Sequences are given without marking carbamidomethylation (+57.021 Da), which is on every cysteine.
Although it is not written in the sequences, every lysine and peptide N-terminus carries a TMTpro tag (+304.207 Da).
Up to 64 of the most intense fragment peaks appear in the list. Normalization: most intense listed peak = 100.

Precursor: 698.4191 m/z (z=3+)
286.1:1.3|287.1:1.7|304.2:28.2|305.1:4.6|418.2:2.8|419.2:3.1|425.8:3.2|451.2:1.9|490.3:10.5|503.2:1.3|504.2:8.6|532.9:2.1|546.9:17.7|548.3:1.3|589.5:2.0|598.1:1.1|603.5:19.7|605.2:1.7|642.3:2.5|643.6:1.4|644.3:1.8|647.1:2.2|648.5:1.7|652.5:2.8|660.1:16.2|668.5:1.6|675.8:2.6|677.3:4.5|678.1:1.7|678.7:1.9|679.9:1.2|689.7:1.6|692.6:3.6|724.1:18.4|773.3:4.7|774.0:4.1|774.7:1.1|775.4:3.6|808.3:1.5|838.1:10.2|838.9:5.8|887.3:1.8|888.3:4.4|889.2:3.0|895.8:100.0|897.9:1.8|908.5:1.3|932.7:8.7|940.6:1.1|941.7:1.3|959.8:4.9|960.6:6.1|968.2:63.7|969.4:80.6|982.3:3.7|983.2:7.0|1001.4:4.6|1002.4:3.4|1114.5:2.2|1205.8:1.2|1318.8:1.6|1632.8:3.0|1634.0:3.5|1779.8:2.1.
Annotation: y2 304.2, y3 419.2, y5 647.1, y6 775.4, y7 888.3, y8 1001.4, y9 1114.5, b1 418.2, b2^2+ 425.8, b3^2+ 490.3, b4^2+ 546.9, b5^2+ 603.5, b6 1318.8, b6^2+ 660.1, b7^2+ 724.1, b8^2+ 773.3, b9^2+ 838.1, b10^2+ 895.8, b11^2+ 959.8, prec-18^3+ 692.6, y7 isotope 889.2, y8 isotope 1002.4
Candidate sequences:
#1 LKEILLQVEDER, 99%
Elemental formula: C81[13C]14H163N19[15N]4O28 | Intensity explained: 52% | Bonds covered: 11 of 11 | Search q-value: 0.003 | Measured neutral mass: 2092.235 Da

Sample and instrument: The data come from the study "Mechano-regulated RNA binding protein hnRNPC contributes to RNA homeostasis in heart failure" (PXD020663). Origin (species): Homo sapiens. Protein digestion was performed with trypsin. The fragmentation method was CID, and the measurements were made on Orbitrap Fusion Lumos. Fragment m/z values are accurate only to about 0.5.